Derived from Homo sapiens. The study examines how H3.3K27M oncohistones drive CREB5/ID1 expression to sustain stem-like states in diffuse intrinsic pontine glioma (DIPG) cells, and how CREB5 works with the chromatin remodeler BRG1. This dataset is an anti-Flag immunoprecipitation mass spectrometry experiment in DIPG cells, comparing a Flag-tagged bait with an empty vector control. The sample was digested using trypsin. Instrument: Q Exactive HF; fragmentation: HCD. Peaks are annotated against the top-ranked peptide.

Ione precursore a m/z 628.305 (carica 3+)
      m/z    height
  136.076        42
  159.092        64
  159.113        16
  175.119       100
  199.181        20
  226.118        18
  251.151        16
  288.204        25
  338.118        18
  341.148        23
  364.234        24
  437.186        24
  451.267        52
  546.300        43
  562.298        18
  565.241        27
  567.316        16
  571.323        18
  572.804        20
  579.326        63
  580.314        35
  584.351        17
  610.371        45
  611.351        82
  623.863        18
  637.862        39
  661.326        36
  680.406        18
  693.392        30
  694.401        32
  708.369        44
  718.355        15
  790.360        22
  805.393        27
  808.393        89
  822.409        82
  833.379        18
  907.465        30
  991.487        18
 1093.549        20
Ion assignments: 175.119 (y(1)), 546.300 (y(5)), 661.326 (y(6)), 808.393 (y(7)), 907.465 (y(8)), 1093.549 (y(9)), 338.118 (b(2)), 437.186 (b(3)), 565.241 (b(4)), 790.360 (b(6)), 136.076 (imm. Y), 159.092 (imm. W)
First choice: C[Propionamide]YVQPQWVFDSVNAR (99%)
PTMs: propionamide on C1 | Theoretical neutral mass: 1881.8832 Da | Backbone bonds with an ion: 9 of 14 | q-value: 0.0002 | Protein match: Pescadillo homolog (PES1, O00541) | Protein positions: 391-405 | Organism: Homo sapiens | Precursor neutral mass: 1881.893 Da | Order taken from the database: C1-Y2, P5-Q6, S11-A14